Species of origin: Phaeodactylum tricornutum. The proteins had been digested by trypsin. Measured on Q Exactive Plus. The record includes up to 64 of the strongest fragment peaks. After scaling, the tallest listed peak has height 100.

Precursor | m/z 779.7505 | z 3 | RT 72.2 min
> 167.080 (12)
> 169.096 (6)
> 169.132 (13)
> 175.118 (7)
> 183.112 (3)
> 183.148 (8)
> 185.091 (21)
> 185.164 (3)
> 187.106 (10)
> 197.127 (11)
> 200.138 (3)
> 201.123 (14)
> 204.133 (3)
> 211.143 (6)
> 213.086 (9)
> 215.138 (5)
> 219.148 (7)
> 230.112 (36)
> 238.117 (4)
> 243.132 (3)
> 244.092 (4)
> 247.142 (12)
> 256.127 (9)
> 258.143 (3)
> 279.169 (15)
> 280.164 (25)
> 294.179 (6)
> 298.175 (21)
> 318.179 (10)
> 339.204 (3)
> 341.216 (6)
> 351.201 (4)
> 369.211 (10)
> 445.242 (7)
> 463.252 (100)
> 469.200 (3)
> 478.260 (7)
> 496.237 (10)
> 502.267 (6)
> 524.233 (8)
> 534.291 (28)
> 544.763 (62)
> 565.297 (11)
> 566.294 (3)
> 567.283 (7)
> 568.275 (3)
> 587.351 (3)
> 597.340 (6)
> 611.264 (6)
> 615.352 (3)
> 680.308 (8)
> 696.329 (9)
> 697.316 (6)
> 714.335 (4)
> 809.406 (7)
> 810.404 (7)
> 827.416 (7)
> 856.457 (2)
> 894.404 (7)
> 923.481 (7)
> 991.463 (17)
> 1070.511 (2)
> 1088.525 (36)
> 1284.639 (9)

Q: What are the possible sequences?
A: SVANNVEIIIPVPPDVDSPSFK (confident, 99%)

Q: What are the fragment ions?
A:
m/z 544.763: y10^2
m/z 1088.525: y10
m/z 991.463: y9
m/z 565.297: y5
m/z 496.237: y9^2
m/z 187.106: b2
m/z 1284.639: y12
m/z 696.329: b7-H2O
m/z 524.233: PPDVD internal
m/z 810.404: b8-NH3
m/z 809.406: b8-H2O
m/z 923.481: b9-NH3
m/z 478.260: y4
m/z 567.283: b6-H2O
m/z 894.404: y8
m/z 827.416: b8
m/z 697.316: b7-NH3
m/z 294.179: y2
m/z 169.096: b2-H2O
m/z 611.264: PPDVDS internal
m/z 714.335: b7
m/z 258.143: b3
m/z 568.275: b6-NH3
m/z 469.200: b5-NH3
m/z 1070.511: y10-H2O